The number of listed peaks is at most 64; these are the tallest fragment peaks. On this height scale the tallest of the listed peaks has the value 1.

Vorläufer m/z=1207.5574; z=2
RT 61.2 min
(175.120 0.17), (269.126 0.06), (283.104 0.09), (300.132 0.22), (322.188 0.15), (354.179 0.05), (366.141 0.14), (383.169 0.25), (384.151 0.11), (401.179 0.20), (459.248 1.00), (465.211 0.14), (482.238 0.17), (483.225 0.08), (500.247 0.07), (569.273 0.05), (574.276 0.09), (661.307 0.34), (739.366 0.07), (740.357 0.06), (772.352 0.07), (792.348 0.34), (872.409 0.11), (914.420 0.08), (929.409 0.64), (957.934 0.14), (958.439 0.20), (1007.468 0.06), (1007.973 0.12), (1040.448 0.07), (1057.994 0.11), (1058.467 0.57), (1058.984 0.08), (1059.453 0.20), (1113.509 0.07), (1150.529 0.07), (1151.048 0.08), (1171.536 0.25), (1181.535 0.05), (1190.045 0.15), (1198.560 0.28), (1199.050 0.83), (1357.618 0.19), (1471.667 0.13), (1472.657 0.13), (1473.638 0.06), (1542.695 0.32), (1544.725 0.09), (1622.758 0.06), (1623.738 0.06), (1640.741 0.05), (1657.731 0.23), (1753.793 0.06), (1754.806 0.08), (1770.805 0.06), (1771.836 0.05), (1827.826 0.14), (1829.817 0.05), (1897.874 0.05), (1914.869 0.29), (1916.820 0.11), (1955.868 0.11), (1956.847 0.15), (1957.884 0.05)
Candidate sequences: {"NGQTVSGLDANWLEHMSDHFR": "99%"}
Elemental formula: C103H152N32O34S; Theoretical neutral mass: 2413.0869 Da; Error: +5.5 ppm; Residues the ladder does not order: G2-Q3, L13-E14
Peak identities:
ion	m/z
y1	175.12
b3-17	283.10
b3	300.13
y2	322.19
b4-18	383.17
b4-17	384.15
b4	401.18
y3	459.25
b5-18	482.24
b5-17	483.23
b5	500.25
b6-18	569.27
y4	574.28
y5	661.31
b8-17	740.36
y6	792.35
b9	872.41
y15^2	914.42
y7	929.41
y16^2	957.93
y16^2 13C	958.44
y17^2	1007.47
y17^2 13C	1007.97
y18^2	1057.99
y19-17^2	1113.51
y20^2	1150.53
y9	1171.54
p-18^2	1198.56
p-17^2	1199.05
y10	1357.62
y11	1471.67
y12	1542.70
b15	1622.76
y13	1657.73
b16	1753.79
b16 13C	1754.81
y14	1770.81
y15	1827.83
y16	1914.87
b18	1955.87

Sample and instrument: Source organism: Homo sapiens. The digest was prepared with trypsin. Fragmentation = HCD.